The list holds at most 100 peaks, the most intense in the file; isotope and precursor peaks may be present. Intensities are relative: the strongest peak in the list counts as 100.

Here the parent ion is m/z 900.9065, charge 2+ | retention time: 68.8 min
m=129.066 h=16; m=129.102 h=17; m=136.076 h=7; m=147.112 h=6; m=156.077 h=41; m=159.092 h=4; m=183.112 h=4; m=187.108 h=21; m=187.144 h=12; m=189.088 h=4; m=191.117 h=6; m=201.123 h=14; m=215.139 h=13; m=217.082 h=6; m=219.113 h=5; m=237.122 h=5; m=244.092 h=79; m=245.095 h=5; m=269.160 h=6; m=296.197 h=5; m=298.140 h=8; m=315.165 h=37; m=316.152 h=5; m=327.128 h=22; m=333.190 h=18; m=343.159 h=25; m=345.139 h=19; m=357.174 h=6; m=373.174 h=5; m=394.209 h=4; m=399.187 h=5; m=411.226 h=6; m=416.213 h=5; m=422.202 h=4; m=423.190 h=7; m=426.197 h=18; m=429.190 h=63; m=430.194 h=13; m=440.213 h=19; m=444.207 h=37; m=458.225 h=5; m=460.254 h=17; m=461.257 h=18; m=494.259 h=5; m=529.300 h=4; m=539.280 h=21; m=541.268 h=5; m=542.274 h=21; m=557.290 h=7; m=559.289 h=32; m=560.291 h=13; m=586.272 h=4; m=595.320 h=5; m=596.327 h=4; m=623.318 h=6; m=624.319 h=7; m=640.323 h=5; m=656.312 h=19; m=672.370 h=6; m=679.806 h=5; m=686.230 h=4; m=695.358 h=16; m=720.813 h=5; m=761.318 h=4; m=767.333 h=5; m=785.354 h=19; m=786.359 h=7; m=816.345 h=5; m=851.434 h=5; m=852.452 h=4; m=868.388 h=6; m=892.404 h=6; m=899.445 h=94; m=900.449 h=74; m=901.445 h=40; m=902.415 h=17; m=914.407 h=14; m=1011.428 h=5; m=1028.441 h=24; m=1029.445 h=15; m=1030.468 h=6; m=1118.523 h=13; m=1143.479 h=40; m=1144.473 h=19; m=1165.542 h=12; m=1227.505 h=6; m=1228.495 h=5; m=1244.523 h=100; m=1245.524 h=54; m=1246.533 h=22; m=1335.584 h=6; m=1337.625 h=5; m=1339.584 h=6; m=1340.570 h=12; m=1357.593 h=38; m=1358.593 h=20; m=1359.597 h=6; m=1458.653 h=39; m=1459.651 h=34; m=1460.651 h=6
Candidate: GADVTLTDNEENIC(cam)LH [very high]
PTMs: carbamidomethylation on C14 | Elemental formula: C73H117N21O30S | Precursor mass error: -0.6 ppm | Bonds covered: 14 of 15 | Source protein: Histone-lysine N-methyltransferase EHMT2 (EHMT2, Q96KQ7) | Location: 808-823 | Species: Homo sapiens | Observed mass: 1799.798 Da
Peak assignments:
- y10, 1244.523
- b3, 244.092
- y3, 429.190
- y10 isotope, 1245.524
- y1, 156.077
- y9, 1143.479
- y12, 1458.653
- y11, 1357.593
- a4, 315.165
- b5, 444.207
- y12 isotope, 1459.651
- b4, 343.159
- y8, 1028.441
- y10 2nd isotope, 1246.533
- y4, 542.274
- b6-H2O, 539.280
- y11 isotope, 1358.593
- y5, 656.312
- y6, 785.354
- y9 isotope, 1144.473
- b5-H2O, 426.197
- b2, 129.066
- y8 isotope, 1029.445
- internal VT, 201.123
- y7, 914.407
- internal TL, 215.139
- y3 isotope, 430.194
- y11-NH3, 1340.570
- internal TL-CO, 187.144
- internal DVT-H2O, 298.140
- b6, 557.290
- y6 isotope, 786.359
- y12 2nd isotope, 1460.651
- y11-H2O, 1339.584
- y10-NH3, 1227.505
- y2, 269.160
- internal TD, 217.082
- y11 2nd isotope, 1359.597
- precursor-NH3++, 892.404
- internal ENI, 357.174
- b3 isotope, 245.095
- a5, 416.213
- y8-NH3, 1011.428
- b7-H2O, 640.323
- y12-H2O++, 720.813
- internal DVT, 316.152
- y6-H2O, 767.333
- internal TD-CO, 189.088
- internal VT-H2O, 183.112
- a6, 529.300

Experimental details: The sample under study is from Homo sapiens. Experimental condition: strain: K562; treatment: none (nuclear proteome); extract: nuclear extract, FASP digest; method: label-free, SAX fractionation; fraction: SAX pH 3. Fragmentation type: HCD.